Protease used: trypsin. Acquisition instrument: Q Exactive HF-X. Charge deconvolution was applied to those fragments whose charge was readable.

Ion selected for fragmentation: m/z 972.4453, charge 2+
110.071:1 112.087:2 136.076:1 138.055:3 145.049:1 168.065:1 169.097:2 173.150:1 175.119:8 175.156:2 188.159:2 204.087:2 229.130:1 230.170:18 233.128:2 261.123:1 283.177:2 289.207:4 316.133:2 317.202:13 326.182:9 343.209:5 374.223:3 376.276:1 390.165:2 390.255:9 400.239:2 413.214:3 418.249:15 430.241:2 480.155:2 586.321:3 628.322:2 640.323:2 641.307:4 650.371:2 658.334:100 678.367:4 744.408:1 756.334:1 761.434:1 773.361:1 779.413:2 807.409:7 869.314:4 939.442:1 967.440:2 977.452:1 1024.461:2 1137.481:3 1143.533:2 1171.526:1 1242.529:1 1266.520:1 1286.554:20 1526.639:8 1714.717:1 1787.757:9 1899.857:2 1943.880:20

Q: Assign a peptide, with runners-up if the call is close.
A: [TMT6plex]-STPYEC[Carbamidomethyl]GFDPMSPAR [99%]

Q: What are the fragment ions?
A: 175.12 (y1); 343.21 (y3); 430.24 (y4); 658.33 (y6); 773.36 (y7); 977.45 (y9); 1137.48 (y10); 1266.52 (y11); 1526.64 (y13); 317.20 (b1); 418.25 (b2); 678.37 (b4); 807.41 (b5); 967.44 (b6); 1024.46 (b7); 1171.53 (b8); 1286.55 (b9); 229.13 (y2-NH3); 326.18 (y3-NH3); 413.21 (y4-NH3); 640.32 (y6-H2O); 641.31 (y6-NH3); 756.33 (y7-NH3); 400.24 (b2-H2O); 289.21 (a1); 390.26 (a2); 650.37 (a4); 779.41 (a5); 939.44 (a6); 1143.53 (a8); 1943.88 (parent); 169.10 (int. PA); 233.13 (int. PY-CO); 261.12 (int. PY); 316.13 (int. PMS); 390.17 (int. PYE); 480.16 (int. C[Carbamidomethyl]GFD); 112.09 (imm R-NH3); 136.08 (imm Y); 230.17 (tag ion)

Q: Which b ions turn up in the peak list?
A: b1, b2, b4, b5, b6, b7, b8 and b9.

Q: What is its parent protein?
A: NADH-ubiquinone oxidoreductase chain 3 (MT-ND3, P03897), residues 34 to 48.